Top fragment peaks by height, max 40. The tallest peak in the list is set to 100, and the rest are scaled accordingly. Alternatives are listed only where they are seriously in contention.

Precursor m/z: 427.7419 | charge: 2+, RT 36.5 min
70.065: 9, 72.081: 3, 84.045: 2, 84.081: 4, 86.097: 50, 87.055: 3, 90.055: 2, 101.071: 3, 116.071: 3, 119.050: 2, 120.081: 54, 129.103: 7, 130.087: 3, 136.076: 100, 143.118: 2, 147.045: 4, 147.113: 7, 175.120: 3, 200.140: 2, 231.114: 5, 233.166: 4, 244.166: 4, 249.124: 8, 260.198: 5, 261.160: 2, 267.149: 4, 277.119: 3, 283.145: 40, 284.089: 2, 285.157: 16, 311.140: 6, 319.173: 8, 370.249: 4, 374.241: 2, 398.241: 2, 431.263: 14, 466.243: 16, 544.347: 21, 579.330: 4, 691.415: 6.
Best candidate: YFLGNLK, 99%
Precursor error: -0.6 ppm; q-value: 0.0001; Measured neutral mass: 853.469 Da
Annotated peaks: 136.08 = immonium Y | 120.08 = immonium F | 86.10 = immonium L/I | 283.15 = a2 | 544.35 = y5 | 285.16 = int(LGN) | 431.26 = y4 | 129.10 = y1-H2O | 147.11 = y1 | 691.42 = y6 | 311.14 = b2 | 260.20 = y2 | 233.17 = int(FL-CO) | 84.08 = immonium K-NH3 | 87.06 = immonium N | 130.09 = y1-NH3 | 374.24 = y3 | 398.24 = int(LGNL) | 261.16 = int(FL)

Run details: Recorded for this sample: organism: Arabidopsis thaliana; strain: Columbia; material: submerged culture medium; genotype: wild type; medium: B5 liquid medium with 1% sucrose; extract: Lys-C/trypsin digest. Proteins were cut into peptides with trypsin. Spectra were acquired by HCD fragmentation; the instrument was Q Exactive.